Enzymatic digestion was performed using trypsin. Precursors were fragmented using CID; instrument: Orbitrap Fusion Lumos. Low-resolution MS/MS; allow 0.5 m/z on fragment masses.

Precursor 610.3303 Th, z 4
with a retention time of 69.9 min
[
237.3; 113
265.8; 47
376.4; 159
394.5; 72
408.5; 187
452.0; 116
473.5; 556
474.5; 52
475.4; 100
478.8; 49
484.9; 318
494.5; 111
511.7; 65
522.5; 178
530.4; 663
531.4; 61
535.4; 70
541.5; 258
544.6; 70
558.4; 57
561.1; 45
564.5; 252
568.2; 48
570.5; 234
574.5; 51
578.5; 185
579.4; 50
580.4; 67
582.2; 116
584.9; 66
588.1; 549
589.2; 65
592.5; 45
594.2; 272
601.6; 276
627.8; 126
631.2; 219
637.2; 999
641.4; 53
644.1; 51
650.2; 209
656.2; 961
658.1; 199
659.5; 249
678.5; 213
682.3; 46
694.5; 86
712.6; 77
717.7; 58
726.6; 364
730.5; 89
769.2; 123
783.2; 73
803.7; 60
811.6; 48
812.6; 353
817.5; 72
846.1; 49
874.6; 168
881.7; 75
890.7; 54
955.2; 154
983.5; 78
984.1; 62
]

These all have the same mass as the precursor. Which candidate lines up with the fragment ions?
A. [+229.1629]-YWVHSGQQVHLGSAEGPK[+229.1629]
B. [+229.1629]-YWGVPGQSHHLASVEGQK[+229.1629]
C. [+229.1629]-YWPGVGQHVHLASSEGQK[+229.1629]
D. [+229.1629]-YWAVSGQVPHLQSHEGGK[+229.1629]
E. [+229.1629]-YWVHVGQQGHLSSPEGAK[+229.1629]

Which one? A, [+229.1629]-YWVHSGQQVHLGSAEGPK[+229.1629]. The b and y ions that match come to 33 for A, 10 for B, 9 for C, 7 for D and 13 for E.

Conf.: high
Fragment matches:
| m/z | ion |
|---|---|
| 376.4 | y1 |
| 473.5 | y2 |
| 237.3 | y2²⁺ |
| 530.4 | y3 |
| 265.8 | y3²⁺ |
| 659.5 | y4 |
| 730.5 | y5 |
| 817.5 | y6 |
| 874.6 | y7 |
| 494.5 | y8²⁺ |
| 769.2 | y13²⁺ |
| 812.6 | y14²⁺ |
| 588.1 | y15³⁺ |
| 678.5 | b3 |
| 408.5 | b4²⁺ |
| 452.0 | b5²⁺ |
| 658.1 | b9²⁺ |
| 726.6 | b10²⁺ |
| 484.9 | b10³⁺ |
| 783.2 | b11²⁺ |
| 522.5 | b11³⁺ |
| 811.6 | b12²⁺ |
| 541.5 | b12³⁺ |
| 570.5 | b13³⁺ |
| 890.7 | b14²⁺ |
| 594.2 | b14³⁺ |
| 955.2 | b15²⁺ |
| 637.2 | b15³⁺ |
| 656.2 | b16³⁺ |
| 641.4 | y4-H2O |
| 712.6 | y5-H2O |
| 474.5 | y2+i |
| 531.4 | y3+i |